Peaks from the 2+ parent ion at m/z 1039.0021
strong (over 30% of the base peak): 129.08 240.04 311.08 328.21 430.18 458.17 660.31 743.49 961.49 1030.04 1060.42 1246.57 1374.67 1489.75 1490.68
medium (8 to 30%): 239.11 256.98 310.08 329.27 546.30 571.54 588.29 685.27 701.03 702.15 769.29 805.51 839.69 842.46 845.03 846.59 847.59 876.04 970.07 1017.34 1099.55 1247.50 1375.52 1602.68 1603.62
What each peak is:
- 129.08: y1-H2O
- 239.11: b2-H2O
- 240.04: b2-NH3
- 256.98: b2
- 310.08: b3-H2O
- 311.08: b3-NH3
- 328.21: b3
- 458.17: b4-NH3
- 546.30: y5
- 588.29: b5
- 660.31: y6
- 685.27: b6-H2O
- 846.59: y8
- 961.49: y9
- 1017.34: b9
- 1030.04: prec-H2O²⁺
- 1060.42: y10
- 1099.55: b10-NH3
- 1246.57: y11
- 1247.50: y11 isotope
- 1374.67: y13
- 1375.52: y13 isotope
- 1489.75: y14
- 1490.68: y14 isotope
- 1602.68: y15
- 1603.62: y15 isotope
Best match: QQAFIDGAWVDADNGQTIK
Conf.: 99%
Could also be: n/a
PTMs: none
Theoretical neutral mass: 2075.9912 Da
Precursor error: -0.8 ppm
Share of listed intensity explained: 75%
Cleavages seen: 11 of 18
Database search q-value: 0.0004
Precursor neutral mass: 2075.990 Da
Residues whose order the peaks leave open: G7-A8, A12-D13, G15-K19

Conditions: The proteins were cleaved with trypsin. MS instrument: Orbitrap Fusion | fragmentation: HCD. The fragment scans are low resolution (about ±0.5 m/z).